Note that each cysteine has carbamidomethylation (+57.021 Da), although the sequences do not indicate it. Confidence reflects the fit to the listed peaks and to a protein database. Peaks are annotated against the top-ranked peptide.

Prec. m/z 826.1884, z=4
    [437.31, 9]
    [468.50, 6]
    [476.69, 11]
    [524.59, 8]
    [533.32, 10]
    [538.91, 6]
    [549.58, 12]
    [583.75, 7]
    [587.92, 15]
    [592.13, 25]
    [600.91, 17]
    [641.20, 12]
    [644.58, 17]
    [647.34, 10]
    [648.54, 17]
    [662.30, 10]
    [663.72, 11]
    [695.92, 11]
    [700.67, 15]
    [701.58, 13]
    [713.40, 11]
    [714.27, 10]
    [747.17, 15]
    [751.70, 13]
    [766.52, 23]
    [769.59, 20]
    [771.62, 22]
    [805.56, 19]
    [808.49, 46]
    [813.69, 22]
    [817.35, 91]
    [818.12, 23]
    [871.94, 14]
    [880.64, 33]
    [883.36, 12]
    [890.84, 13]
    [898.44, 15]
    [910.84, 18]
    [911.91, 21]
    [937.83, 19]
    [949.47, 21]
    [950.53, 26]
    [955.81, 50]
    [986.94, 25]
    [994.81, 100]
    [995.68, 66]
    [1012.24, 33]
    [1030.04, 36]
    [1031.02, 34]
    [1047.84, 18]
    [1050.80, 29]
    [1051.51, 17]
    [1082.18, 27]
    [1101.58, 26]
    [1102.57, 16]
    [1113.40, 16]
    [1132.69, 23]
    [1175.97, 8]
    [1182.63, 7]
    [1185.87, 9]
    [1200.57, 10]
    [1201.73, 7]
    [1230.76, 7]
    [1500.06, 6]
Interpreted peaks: 647.34 [y6+] | 805.56 [y8+ +SA] | 644.58 [y12++] | 880.64 [y16++] | 937.83 [y17++ +N] | 994.81 [y18++ +N] | 663.72 [y18+++] | 1051.51 [y19++ +L] | 1101.58 [y20++ +T] | 955.81 [y26+++] | 437.31 [b4+] | 898.44 [b8+] | 1200.57 [b11+ +SNT] | 600.91 [b11++] | 771.62 [b14++ +LNN] | 1182.63 [b11-H2O+] | 766.52 [y14++ or b7-H2O+] | 1201.73 [b11+ 13C]
Candidate: SIVHPSYNSNTLNNDIMLIKLKSAASLNSR with an M+1 precursor
Posterior probability: 0.80
Could also be: SIVHPSYNSNTLNN(+0.98)DIMLIKLKSAASLNSR [0.10]
Protein match: Serine protease 1 (PRSS1, P00760) | Position in protein: 93-122 | Precursor neutral mass: 3300.724 Da (M+1 peak)

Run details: This sample is of Arabidopsis thaliana origin. The peptides come from proteins digested with trypsin. Instrument: LTQ Orbitrap Velos. Fragment tolerance: 0.5 m/z.